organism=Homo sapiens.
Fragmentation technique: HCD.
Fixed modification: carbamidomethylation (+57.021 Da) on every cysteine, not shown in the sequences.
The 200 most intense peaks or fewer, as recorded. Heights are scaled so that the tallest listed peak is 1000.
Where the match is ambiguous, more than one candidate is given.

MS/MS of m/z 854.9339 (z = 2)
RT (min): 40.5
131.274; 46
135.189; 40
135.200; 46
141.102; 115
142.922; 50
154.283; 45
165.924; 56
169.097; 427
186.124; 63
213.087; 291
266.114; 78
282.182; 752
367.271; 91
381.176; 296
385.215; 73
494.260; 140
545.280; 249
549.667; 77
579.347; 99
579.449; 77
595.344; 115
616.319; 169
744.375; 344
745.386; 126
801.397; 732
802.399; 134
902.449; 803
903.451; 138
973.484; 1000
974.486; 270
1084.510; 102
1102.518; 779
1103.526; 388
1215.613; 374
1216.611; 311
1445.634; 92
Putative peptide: PDPALLEATGGAAGAGGAGR (very high)
Modifications: none
Molecular formula: C71H117N23O26
Monoisotopic mass: 1707.8540 Da
Share of listed intensity explained: 88%
Bonds covered: 10 of 19
Protein's organism: Homo sapiens
Precursor neutral mass: 1707.853 Da
Order not shown by the fragments: P1-D2, P3-A4, G11-A12, G14-R20
Matched peaks: 973.484 (y13); 902.449 (y12); 1102.518 (y14); 282.182 (internal PAL); 801.397 (y11); 169.097 (internal PA); 1103.526 (y14 13C); 1215.613 (y15); 744.375 (y10); 1216.611 (y15 13C); 381.176 (b4); 213.087 (b2); 974.486 (y13 13C); 545.280 (y7); 616.319 (y8); 494.260 (b5); 903.451 (y12 13C); 802.399 (y11 13C); 141.102 (internal PA-CO); 595.344 (internal PALLEA); 1084.510 (y14-H2O)